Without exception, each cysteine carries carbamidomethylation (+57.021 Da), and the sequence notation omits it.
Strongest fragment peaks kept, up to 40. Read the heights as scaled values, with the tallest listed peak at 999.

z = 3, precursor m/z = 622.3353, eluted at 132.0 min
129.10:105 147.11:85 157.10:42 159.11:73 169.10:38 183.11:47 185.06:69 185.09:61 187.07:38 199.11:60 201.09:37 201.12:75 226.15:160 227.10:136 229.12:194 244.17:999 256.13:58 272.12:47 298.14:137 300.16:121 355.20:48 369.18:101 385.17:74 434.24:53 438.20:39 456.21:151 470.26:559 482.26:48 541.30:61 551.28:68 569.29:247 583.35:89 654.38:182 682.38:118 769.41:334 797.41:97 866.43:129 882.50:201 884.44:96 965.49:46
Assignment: SPAEALLDSVLDALPEPK [99%]
PTMs: none
Intensity explained: 95%
Bonds covered: 15 of 17
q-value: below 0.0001
Stretches of unproven order: S1-P2, P15-E16
Ions assigned:
129.10 105 y1-H2O
147.11 85 y1
157.10 42 a2
159.11 73 ?
169.10 38 internal PA
183.11 47 ?
185.06 69 ?
185.09 61 b2
187.07 38 internal DA
199.11 60 internal PE-CO
201.09 37 internal AE
201.12 75 internal LD-CO
226.15 160 y2-H2O
227.10 136 internal PE
229.12 194 internal LD
244.17 999 y2
256.13 58 b3
272.12 47 internal AEA
298.14 137 internal PAE
300.16 121 internal LDA
355.20 48 y3-H2O
369.18 101 internal PAEA
385.17 74 b4
434.24 53 ?
438.20 39 b5-H2O
456.21 151 b5
470.26 559 y4
482.26 48 internal PAEAL
541.30 61 a6
551.28 68 b6-H2O
569.29 247 b6
583.35 89 y5
654.38 182 y6
682.38 118 b7
769.41 334 y7
797.41 97 b8
866.43 129 b9-H2O
882.50 201 y8
884.44 96 b9
965.49 46 b10-H2O

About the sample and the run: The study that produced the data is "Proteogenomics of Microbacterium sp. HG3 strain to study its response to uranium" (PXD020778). The sample material stems from Microbacterium sp. Cleavage enzyme: trypsin. Measurements were performed with Q Exactive HF as the instrument.